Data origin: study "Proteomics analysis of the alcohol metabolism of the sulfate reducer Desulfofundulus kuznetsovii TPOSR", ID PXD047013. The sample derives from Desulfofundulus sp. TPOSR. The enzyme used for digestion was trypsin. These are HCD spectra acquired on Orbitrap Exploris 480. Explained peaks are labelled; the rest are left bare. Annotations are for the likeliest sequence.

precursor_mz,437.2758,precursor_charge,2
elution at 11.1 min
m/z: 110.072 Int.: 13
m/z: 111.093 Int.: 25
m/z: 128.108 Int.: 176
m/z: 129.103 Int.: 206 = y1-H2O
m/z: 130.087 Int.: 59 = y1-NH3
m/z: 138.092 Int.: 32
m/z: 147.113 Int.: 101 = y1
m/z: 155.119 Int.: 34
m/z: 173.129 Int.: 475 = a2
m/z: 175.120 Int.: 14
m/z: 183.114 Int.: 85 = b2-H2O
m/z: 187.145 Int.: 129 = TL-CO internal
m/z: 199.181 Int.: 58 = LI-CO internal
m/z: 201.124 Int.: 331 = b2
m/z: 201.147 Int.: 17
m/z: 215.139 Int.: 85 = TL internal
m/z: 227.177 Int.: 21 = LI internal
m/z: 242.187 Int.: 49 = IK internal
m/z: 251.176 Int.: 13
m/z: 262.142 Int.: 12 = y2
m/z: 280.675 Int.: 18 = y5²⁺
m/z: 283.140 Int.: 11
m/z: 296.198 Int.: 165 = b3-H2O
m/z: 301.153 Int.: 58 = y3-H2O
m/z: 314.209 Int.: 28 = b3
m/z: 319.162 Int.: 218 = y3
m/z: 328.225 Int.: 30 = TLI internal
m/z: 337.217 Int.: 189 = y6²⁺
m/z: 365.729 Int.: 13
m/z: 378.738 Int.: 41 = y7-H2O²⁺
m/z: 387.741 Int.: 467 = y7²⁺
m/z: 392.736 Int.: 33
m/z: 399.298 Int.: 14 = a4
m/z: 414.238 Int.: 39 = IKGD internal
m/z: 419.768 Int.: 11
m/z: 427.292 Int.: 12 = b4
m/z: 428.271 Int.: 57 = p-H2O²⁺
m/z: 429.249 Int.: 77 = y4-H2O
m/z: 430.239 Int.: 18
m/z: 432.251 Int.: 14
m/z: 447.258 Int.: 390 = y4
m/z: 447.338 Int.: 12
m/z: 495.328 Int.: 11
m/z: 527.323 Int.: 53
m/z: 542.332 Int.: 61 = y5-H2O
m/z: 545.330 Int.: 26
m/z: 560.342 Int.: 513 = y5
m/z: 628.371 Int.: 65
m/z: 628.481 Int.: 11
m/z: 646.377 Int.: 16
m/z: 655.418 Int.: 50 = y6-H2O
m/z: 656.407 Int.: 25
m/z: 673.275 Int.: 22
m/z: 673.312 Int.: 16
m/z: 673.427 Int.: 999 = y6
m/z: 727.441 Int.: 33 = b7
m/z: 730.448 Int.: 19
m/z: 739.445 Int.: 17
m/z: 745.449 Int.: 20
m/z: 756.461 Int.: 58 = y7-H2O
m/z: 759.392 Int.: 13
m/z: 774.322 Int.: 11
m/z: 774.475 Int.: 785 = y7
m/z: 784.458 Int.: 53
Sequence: VTLIKGDK
Certainty: firm, 99%
Modifications: none | Molecular formula: C39H72N10O12 | Error: +4.5 ppm | Backbone bonds with an ion: 7 of 7 | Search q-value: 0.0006 | Neutral mass: 872.537 Da | Residues the ladder does not order: none